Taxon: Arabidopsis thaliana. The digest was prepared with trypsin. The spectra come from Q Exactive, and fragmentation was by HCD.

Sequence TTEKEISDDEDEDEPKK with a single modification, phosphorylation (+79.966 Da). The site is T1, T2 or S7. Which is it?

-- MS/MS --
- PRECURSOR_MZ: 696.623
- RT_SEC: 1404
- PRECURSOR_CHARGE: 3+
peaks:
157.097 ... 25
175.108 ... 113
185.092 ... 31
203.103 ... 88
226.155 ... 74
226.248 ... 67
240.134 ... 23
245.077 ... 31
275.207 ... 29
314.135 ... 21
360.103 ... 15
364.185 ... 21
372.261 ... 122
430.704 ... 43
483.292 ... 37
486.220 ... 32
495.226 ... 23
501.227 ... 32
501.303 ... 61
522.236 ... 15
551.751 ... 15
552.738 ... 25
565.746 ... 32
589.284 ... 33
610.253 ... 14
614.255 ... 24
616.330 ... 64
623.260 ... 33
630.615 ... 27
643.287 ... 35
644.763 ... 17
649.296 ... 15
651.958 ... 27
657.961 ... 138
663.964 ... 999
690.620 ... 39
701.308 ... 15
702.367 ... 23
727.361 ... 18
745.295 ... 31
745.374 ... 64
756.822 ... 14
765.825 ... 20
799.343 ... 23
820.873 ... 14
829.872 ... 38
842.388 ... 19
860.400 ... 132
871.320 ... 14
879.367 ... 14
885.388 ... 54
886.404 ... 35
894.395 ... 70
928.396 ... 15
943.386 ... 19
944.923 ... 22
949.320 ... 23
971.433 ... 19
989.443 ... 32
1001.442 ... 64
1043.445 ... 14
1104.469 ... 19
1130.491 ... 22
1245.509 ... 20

The ions b2 at 203.103, b5 at 589.284 and b6 at 702.367 fit S7 and not T2. A fit to b2 at 203.103, b5 at 589.284 and b6 at 702.367 is obtained with S7 and not with T1. Localized to S7: TTEKEIS(ph)DDEDEDEPKK.

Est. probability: 99%
Matched peaks:
175.108: a2
185.092: b2-H2O
203.103: b2
226.155: internal PK
245.077: internal DE
275.207: y2
314.135: b3-H2O
360.103: internal DDE
364.185: y6-H2O²⁺
372.261: y3
430.704: y7²⁺
483.292: y4-H2O
486.220: y8-H2O²⁺
495.226: y8²⁺
501.227: b9-H3PO4²⁺
501.303: y4
552.738: y9²⁺
565.746: b10-H3PO4²⁺
589.284: b5
610.253: y10²⁺
616.330: y5
623.260: b11-H3PO4²⁺
644.763: y11-H3PO4²⁺
663.964: p-H3PO4³⁺
690.620: p-H2O³⁺
701.308: y12-H3PO4²⁺
702.367: b6
727.361: y6-H2O
745.295: b13-H3PO4²⁺
745.374: y6
765.825: y13-H3PO4²⁺
829.872: y14-H3PO4²⁺
842.388: y7-H2O
860.400: y7
894.395: y15-H3PO4²⁺
943.386: y15²⁺
944.923: y16-H3PO4²⁺
971.433: y8-H2O
989.443: y8
1001.442: b9-H3PO4
1104.469: y9
1130.491: b10-H3PO4
1245.509: b11-H3PO4